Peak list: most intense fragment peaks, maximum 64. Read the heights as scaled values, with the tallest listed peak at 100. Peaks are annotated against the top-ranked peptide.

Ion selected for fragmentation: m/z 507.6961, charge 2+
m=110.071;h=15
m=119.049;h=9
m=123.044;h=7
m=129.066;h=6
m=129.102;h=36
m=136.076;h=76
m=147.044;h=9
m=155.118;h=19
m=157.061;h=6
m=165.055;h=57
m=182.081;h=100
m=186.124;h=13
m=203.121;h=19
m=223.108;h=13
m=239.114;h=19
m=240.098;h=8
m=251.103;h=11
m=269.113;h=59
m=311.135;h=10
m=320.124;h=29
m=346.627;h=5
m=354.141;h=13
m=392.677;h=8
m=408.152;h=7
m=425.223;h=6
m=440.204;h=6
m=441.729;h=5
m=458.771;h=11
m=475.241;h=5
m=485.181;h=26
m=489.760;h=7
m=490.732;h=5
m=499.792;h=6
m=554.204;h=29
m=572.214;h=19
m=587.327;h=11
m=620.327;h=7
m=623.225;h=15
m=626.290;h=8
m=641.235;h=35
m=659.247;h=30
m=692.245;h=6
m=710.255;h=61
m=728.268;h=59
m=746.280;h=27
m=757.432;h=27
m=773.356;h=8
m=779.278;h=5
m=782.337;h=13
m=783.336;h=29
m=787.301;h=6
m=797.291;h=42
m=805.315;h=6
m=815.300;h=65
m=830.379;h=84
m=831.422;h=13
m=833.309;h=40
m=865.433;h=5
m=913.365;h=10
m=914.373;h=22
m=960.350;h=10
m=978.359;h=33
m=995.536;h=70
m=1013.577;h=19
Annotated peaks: 182.081 y1 +Y | 269.113 y2 +S | 239.114 b2 +HT | 354.141 b3 +D | 485.181 b4 +M | 572.214 b5 +S | 659.247 b6 +S | 746.280 b7 +S | 833.309 b8 +S | 251.103 y2-18 | 554.204 b5-18 | 641.235 b6-18 | 728.268 b7-18 | 815.300 b8-18 | 408.152 b8-18^2 | 805.315 a8 | 110.071 immonium H | 136.076 immonium Y
Assignment: HTDMSSSSY
Reliability: 99%
Modifications: none | Chemical formula: C40H59N11O18S | Precursor error: +1.6 ppm | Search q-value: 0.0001 | From protein: KAT8 regulatory NSL complex subunit 1 (KANSL1, Q7Z3B3) | Location: 802-810 | Organism: Homo sapiens

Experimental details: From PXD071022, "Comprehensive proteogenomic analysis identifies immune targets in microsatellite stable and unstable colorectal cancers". Source organism: Homo sapiens. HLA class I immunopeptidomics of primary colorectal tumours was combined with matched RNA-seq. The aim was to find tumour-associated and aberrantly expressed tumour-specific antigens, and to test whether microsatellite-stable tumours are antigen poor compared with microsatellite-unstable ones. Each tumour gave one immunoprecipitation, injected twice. Conditions of this sample: material: primary tumor tissue (colon); clinical group: colorectal adenocarcinoma; extract: HLA class I peptides (W6/32 immunoprecipitation). Measurement was carried out with no protease digestion. For these measurements the instrument was Orbitrap Ascend.